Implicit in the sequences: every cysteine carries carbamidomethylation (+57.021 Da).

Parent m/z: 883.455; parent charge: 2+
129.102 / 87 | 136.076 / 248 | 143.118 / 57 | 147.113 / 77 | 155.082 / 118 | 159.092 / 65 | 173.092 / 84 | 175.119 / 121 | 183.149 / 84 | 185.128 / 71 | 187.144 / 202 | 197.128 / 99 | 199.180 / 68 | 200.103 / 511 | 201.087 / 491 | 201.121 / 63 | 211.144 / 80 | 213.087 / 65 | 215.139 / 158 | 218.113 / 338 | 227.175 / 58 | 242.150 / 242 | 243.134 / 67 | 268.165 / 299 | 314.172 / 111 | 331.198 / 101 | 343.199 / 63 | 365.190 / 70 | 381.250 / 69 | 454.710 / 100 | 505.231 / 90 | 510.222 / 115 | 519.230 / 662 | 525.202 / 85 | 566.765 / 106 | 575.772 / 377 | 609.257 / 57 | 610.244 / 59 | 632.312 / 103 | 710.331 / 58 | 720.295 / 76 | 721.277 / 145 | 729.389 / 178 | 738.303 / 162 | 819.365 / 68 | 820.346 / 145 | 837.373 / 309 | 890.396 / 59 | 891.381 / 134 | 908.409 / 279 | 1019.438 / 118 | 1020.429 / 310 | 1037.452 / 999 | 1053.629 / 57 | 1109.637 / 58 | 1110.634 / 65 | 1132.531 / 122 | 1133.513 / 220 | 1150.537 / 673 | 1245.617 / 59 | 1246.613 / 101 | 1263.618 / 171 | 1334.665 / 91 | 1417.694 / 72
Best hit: QVHDEEVAELLATLQA, high
Monoisotopic mass: 1764.8894 Da | Backbone bonds with an ion: 11 of 15 | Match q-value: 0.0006 | From protein: Alpha-internexin (Ina, P46660) | Protein positions: 229-244 | Stretches of unproven order: Q1-H3, D4-E5, Q15-A16
Annotated peaks: 155.08 = int AT-H2O, 173.09 = int AT, 185.13 = int LA, 187.14 = int TL-CO, 197.13 = int TL-H2O, 199.18 = int LL-CO, 200.10 = y_2-H2O, 201.09 = y_2-NH3, 215.14 = int TL, 218.11 = y_2, 227.18 = int LL, 242.15 = int LQ, 243.13 = int EL, 314.17 = y_3-NH3, 331.20 = y_3, 343.20 = int TLQ, 365.19 = b_3, 454.71 = b_8++, 510.22 = b_9-H2O++, 519.23 = b_9++, 566.77 = b_10-H2O++, 575.77 = b_10++, 609.26 = b_5, 632.31 = b_11++, 720.30 = b_6-H2O, 721.28 = b_6-NH3, 738.30 = b_6, 819.37 = b_7-H2O, 820.35 = b_7-NH3, 837.37 = b_7, 890.40 = b_8-H2O, 891.38 = b_8-NH3, 908.41 = b_8, 1019.44 = b_9-H2O, 1020.43 = b_9-NH3, 1037.45 = b_9, 1132.53 = b_10-H2O, 1133.51 = b_10-NH3, 1150.54 = b_10, 1245.62 = b_11-H2O, 1263.62 = b_11, 1334.67 = b_12, 1417.69 = b_13-H2O

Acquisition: The sample is from Mus musculus. Experimental condition: genotype: wild type. Enzymatic digestion was performed using trypsin. Fragment spectra were generated by HCD and measured on Q Exactive Plus.